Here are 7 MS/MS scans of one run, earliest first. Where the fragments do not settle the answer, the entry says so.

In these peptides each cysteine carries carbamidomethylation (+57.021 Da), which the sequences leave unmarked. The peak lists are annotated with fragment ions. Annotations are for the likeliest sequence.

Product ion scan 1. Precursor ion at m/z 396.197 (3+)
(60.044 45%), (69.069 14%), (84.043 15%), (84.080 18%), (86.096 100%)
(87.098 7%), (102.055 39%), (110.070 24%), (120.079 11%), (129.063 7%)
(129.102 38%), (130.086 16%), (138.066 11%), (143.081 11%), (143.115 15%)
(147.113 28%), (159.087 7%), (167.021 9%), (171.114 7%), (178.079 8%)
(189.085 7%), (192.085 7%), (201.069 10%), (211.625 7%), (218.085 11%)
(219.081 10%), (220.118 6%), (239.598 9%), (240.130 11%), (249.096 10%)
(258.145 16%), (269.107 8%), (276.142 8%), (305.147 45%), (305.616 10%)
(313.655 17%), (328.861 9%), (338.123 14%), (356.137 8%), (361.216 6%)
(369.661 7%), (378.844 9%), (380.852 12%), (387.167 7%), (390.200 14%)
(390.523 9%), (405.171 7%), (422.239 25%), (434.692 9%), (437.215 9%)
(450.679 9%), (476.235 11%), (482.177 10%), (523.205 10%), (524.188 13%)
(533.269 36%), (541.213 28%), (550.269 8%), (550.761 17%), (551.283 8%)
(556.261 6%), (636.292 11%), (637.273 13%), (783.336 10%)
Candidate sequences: no peptide assigned
Precursor neutral mass: 1185.569 Da

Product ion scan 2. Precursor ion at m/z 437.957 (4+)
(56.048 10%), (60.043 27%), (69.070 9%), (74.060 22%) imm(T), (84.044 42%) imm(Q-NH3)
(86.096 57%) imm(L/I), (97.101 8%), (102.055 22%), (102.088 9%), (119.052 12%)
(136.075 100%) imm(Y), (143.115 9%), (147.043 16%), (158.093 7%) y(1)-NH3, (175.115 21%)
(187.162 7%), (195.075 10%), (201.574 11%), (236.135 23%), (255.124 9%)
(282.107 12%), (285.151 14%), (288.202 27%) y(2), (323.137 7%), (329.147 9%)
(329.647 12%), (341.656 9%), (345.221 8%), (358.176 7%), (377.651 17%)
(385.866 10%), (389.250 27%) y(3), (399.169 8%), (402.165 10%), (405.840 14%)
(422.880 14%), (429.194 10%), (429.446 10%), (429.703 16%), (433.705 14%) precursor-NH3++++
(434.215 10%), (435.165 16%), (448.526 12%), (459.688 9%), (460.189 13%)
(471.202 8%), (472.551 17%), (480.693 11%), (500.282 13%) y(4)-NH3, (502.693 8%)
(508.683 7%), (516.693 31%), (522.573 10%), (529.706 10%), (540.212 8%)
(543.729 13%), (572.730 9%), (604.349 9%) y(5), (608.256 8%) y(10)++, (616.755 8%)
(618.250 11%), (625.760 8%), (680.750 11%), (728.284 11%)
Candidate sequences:
* YGILSTEDDISQTLR with a calcium ion in place of two protons (+37.947 Da); the site is not settled, 40%
* other, 60%
Precursor neutral mass: 1747.799 Da

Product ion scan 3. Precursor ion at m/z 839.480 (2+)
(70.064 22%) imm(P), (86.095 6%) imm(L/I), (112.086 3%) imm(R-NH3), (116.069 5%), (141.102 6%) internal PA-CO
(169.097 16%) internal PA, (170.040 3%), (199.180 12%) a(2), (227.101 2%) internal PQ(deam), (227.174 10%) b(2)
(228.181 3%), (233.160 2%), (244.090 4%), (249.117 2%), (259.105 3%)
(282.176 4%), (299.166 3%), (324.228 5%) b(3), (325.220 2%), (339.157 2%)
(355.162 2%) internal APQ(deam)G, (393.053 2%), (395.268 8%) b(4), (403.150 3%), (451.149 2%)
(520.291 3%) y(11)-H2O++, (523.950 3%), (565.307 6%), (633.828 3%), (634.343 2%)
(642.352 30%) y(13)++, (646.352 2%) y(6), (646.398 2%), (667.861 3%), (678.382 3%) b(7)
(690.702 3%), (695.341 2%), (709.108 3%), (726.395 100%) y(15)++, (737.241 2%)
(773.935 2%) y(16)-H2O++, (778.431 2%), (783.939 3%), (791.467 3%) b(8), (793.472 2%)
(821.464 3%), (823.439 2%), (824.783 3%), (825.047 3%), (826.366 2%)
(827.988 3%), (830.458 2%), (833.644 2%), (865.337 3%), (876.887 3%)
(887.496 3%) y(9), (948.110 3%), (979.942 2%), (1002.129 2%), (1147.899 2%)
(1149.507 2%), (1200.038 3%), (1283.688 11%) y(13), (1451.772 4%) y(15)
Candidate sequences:
* IIPAPQ(deam)GLGLAAAETVR, 75%
* other, 25%
Precursor neutral mass: 1676.945 Da

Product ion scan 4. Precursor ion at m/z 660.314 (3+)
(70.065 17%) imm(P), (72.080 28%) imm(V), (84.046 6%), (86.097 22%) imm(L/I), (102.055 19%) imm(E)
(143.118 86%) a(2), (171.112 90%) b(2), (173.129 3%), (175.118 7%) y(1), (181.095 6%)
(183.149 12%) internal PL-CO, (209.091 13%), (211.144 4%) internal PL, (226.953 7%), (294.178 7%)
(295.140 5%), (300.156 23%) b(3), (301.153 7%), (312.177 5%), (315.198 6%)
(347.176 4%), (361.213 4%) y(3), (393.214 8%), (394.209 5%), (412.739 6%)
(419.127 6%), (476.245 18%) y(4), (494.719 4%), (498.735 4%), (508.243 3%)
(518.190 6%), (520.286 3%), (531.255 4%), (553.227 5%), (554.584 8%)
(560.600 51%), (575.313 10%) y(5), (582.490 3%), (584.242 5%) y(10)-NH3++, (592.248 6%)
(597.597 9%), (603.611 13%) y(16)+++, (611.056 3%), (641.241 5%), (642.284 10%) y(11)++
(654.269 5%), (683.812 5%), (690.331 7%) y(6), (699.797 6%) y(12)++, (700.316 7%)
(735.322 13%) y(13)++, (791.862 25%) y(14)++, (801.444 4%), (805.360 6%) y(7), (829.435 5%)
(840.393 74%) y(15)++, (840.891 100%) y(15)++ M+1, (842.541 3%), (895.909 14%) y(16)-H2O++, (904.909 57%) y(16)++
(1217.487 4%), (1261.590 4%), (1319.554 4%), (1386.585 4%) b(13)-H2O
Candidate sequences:
* AVEPLADVLEDDDVDSVR with a sodium ion in place of a proton (+21.982 Da) (unlocalised), 90%
Precursor neutral mass: 1977.920 Da

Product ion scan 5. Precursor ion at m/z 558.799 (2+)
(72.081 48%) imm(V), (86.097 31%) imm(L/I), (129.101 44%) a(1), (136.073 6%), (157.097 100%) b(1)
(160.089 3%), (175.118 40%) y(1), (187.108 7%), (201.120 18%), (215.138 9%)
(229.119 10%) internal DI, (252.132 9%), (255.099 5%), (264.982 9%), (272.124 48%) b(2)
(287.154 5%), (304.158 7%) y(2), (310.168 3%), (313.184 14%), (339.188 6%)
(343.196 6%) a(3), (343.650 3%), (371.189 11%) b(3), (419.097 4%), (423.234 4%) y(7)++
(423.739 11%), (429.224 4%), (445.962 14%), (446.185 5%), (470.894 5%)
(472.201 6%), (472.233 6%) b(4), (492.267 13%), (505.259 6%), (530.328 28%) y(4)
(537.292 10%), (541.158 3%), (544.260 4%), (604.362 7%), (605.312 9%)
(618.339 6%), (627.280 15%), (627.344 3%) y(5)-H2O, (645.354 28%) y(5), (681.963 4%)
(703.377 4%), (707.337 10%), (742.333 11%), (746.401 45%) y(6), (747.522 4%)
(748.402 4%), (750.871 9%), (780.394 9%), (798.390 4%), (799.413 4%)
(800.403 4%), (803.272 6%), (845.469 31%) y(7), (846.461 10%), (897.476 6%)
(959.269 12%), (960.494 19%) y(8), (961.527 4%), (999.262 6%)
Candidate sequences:
* (carb)-LDVTDILER, 85%
* other, 15%
Backbone bonds with an ion: 7 of 8 | Precursor neutral mass: 1115.583 Da

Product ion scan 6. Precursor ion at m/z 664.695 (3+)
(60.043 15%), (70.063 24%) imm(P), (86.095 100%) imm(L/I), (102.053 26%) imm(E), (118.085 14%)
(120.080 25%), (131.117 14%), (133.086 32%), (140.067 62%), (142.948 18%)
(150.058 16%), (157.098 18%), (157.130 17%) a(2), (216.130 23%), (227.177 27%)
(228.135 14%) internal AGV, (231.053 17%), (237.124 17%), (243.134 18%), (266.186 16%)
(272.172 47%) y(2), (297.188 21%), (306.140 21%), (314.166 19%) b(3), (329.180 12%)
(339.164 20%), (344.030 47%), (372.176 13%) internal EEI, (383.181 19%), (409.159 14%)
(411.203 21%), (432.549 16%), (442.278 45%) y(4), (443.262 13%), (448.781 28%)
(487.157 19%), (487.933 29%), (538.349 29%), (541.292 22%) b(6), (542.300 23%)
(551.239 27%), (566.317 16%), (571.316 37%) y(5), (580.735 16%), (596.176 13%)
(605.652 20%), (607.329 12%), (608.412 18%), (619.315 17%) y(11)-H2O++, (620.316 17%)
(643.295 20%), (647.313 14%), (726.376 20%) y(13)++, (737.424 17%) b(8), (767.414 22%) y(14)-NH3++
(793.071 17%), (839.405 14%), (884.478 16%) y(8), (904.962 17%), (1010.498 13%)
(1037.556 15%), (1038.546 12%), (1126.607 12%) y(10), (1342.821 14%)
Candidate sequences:
* ALEAGVPVEEIQ(deam)AIEAVPR, 80%
* other, 20%
Precursor neutral mass: 1991.063 Da

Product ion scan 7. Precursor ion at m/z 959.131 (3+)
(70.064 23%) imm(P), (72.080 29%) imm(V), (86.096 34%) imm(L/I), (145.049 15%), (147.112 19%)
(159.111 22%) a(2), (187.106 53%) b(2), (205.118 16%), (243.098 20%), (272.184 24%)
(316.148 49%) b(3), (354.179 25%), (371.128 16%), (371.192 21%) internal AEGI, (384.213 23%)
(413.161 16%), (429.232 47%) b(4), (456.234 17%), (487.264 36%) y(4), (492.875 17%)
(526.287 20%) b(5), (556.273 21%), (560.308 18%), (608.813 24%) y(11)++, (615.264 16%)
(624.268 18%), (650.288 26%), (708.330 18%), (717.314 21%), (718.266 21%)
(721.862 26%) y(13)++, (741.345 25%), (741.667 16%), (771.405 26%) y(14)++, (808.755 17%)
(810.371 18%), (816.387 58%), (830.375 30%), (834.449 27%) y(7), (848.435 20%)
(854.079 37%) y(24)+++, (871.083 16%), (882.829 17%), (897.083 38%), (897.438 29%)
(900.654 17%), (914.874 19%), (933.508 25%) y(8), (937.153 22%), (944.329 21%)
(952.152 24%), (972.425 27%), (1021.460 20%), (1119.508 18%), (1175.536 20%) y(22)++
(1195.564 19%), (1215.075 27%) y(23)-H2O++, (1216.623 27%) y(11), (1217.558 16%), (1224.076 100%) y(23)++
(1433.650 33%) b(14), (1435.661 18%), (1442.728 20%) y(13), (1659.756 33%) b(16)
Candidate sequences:
* SVELPEPSAEGISVPEPGEVSIFPSQR with a calcium ion in place of two protons (+37.947 Da); the site is not settled, 40%
* other, 60%
Precursor neutral mass: 2874.371 Da

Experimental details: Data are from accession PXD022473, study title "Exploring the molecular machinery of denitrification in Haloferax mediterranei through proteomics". This sample is of Haloferax mediterranei ATCC 33500 origin. The sample: strain: R-4 (ATCC 33500); material: membrane fraction (detergent micelles); genotype: wild type; treatment: anaerobic with 50 mM nitrate (denitrifying); time: 6 days anaerobic incubation; medium: 20% salt water with 0.5% yeast extract; extract: Triton X-100 solubilised membrane proteins; method: reversed-phase peptide LC, positive ESI QTOF, Auto MS/MS. Digestion: trypsin. Fragment ions were generated by CID.